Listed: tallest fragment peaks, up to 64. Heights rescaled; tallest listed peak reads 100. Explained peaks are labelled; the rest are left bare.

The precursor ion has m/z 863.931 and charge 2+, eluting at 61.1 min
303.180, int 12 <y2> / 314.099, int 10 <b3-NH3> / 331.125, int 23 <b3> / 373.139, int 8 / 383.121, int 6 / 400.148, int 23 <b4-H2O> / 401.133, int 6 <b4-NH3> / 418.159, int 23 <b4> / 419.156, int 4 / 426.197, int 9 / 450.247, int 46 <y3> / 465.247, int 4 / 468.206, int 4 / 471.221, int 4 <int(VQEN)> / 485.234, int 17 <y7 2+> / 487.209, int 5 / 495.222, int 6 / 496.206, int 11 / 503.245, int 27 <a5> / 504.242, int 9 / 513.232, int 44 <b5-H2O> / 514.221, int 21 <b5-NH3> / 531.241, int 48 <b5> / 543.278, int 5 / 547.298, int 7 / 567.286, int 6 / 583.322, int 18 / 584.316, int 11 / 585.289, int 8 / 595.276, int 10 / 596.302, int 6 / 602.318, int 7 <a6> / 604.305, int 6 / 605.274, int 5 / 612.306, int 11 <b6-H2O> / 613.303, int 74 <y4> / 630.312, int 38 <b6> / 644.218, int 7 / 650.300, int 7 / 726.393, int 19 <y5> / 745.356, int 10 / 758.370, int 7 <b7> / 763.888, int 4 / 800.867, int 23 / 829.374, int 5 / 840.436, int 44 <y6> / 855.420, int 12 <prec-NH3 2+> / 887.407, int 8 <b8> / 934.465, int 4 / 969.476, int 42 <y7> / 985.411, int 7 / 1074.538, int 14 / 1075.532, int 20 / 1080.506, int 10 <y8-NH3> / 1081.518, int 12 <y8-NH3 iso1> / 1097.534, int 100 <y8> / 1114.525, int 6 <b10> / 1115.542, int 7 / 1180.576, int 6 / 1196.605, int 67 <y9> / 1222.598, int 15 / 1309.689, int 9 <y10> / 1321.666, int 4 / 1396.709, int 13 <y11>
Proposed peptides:
1. SNESLVQENLYFQR 99%
Theoretical neutral mass: 1725.8322 Da
Explained intensity: 74%
Bonds covered: 10 of 13
Protein match: Protein-arginine deiminase type-2 (PADI2, Q9Y2J8)
Residues: 533-546
Measured neutral mass: 1725.847 Da
Specificity: one end was not made by the enzyme

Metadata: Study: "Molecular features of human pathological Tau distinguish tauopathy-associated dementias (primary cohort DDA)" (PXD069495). The biological material was derived from Homo sapiens. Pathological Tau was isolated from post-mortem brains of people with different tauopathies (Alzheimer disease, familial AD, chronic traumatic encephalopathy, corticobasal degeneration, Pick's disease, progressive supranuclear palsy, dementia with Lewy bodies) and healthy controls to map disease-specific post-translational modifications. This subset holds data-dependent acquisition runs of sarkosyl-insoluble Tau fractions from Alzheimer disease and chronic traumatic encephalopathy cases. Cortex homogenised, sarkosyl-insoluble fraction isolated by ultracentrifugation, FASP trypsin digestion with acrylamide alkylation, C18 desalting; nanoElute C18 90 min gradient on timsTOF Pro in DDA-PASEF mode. Sample details: material: cerebral cortex; clinical group: Alzheimer disease; extract: sarkosyl-insoluble fraction. Enzymatic digestion was performed using trypsin. Recorded on timsTOF Pro.